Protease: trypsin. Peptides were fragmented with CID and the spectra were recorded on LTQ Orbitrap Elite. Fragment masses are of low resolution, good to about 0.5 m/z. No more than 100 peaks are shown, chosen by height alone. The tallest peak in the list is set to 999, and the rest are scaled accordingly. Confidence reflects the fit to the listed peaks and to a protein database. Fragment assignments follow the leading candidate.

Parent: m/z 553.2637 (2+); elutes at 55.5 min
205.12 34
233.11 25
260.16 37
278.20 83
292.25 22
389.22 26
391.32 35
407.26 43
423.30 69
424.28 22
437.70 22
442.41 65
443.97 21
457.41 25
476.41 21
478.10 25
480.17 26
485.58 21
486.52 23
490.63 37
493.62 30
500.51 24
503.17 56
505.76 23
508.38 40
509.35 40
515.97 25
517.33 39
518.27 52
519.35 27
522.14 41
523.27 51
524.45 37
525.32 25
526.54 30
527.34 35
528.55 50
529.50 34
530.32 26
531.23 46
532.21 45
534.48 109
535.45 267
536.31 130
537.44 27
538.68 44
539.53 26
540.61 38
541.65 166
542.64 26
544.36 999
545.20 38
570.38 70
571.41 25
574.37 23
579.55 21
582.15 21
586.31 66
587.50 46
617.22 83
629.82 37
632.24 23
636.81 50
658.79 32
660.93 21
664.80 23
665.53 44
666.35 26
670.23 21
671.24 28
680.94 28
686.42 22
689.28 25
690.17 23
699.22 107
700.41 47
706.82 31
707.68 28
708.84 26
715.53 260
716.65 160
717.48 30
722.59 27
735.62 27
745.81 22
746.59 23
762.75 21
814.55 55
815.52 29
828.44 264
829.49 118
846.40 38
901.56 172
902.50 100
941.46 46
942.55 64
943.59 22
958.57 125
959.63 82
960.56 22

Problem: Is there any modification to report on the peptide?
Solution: No, none.

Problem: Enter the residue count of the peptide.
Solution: 9 residues in total.

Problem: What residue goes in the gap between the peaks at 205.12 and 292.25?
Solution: The spacing of 87.13 matches serine (S), whose residue mass is 87.03.

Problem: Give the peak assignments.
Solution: 423.30: y3, 570.38: y4, 699.22: y5, 814.55: y6, 901.56: y7, 958.57: y8, 205.12: b2, 292.25: b3, 407.26: b4, 846.40: b7, 389.22: b4-18, 518.27: b5-18, 828.44: b7-18, 544.36: parent-18(2+), 424.28: y3 13C, 571.41: y4 13C, 700.41: y5 13C, 815.52: y6 13C, 829.49: b7-18 13C, 902.50: y7 13C

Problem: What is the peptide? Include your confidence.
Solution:
#1 FGSDEFYLK | 0.99

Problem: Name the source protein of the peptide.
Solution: DNA polymerase III subunit alpha (dnaE, A0AAX3H362), residues 239 to 247 (other genes whose proteins hold it: 1).

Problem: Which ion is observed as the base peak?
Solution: For m/z 544.36, the assignment is parent-18(2+): the whole peptide after loss of water.